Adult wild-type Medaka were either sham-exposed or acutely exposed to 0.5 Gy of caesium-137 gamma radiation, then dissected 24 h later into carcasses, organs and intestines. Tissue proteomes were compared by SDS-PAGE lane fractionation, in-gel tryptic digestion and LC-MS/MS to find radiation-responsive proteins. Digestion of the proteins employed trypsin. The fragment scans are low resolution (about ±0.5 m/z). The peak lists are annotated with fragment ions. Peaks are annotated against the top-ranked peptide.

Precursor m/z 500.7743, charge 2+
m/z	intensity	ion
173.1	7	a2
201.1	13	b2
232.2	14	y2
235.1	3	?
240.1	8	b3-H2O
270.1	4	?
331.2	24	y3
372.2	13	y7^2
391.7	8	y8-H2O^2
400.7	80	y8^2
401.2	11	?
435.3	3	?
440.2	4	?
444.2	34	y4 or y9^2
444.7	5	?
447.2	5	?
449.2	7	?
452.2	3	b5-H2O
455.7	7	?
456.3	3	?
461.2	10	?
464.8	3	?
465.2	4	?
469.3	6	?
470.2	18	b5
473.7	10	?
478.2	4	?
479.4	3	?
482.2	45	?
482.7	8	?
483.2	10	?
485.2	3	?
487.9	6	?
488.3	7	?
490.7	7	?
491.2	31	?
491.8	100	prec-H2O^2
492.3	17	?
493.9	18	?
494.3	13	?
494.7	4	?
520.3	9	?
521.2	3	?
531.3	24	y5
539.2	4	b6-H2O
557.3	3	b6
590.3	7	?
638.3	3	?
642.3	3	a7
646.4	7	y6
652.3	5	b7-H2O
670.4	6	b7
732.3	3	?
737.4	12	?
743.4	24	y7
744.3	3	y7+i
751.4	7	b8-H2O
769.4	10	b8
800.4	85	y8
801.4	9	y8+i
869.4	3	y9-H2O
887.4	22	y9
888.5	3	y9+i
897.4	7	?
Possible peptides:
#1 LSGPDSIVGR: 0.99
Elemental formula: C42H73N13O15
Error: -0.9 ppm
Explained intensity: 64%
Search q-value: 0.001
Precursor neutral mass: 999.534 Da
Residues the ladder does not order: G9-R10